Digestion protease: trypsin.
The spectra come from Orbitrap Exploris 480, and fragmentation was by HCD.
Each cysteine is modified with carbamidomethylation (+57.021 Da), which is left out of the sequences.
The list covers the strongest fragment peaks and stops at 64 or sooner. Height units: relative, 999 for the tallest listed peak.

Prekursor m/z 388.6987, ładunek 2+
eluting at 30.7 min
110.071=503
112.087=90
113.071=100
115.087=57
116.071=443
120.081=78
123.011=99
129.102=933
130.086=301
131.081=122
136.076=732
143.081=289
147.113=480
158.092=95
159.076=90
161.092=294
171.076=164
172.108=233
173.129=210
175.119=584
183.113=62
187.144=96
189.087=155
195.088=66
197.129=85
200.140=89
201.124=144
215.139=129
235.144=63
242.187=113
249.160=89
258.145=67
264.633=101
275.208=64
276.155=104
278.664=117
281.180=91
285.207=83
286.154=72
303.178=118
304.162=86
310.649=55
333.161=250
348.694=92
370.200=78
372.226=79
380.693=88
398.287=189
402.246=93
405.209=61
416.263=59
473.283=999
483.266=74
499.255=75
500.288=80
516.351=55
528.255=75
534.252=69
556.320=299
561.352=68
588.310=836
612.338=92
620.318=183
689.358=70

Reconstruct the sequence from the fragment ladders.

With a charge of 2+, the precursor at m/z 388.6987 amounts to 775.383 Da as a neutral molecule.

y ladder as read from the C-terminus, with water plus a proton (19.018) as the base:
y1 175.119: +156.101 = R
y2 303.178: +128.059 = Q
y3 416.263: +113.085 = L/I
y4 473.283: +57.020 = G
y5 588.310: +115.027 = D
y6 689.358: +101.048 = T
Beyond the last y ion, up to the whole peptide (MH+): 87.03 = S

Sequence matched: STDGLQR (theoretical mass 775.382 Da). Telling L from I takes more than these masses.

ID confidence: very high, 99%
Assigned peaks: 175.119 -> y1, 303.178 -> y2, 416.263 -> y3, 473.283 -> y4, 588.310 -> y5, 689.358 -> y6, 189.087 -> b2, 158.092 -> y1-NH3, 286.154 -> y2-NH3, 171.076 -> b2-H2O, 161.092 -> a2, 112.087 -> immonium R-NH3